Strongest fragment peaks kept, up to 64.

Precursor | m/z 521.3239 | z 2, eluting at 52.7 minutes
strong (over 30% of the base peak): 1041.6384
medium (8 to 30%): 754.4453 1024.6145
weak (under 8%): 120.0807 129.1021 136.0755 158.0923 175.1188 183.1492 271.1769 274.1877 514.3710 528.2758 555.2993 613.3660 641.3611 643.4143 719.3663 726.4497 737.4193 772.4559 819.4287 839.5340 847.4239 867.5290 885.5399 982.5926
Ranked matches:
  RIEEILIR	very strong, 99%
Chemical formula: C46H84N14O13; Theoretical neutral mass: 1040.6342 Da; Share of listed intensity explained: 80%; Bonds covered: 7 of 7; Residues the ladder does not order: none
Peak annotations: 158.0923 = y1-NH3 | 175.1188 = y1 | 271.1769 = y2-NH3 | 514.3710 = y4 | 528.2758 = b4 | 613.3660 = a5 | 641.3611 = b5 | 643.4143 = y5 | 726.4497 = a6 | 737.4193 = b6-NH3 | 754.4453 = b6 | 772.4559 = y6 | 839.5340 = a7 | 867.5290 = b7 | 885.5399 = y7 | 1041.6384 = prec

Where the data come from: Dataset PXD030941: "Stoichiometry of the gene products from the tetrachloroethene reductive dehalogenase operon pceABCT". Enzyme used for proteolysis: trypsin. Mass spectrometer: Orbitrap Exploris 480.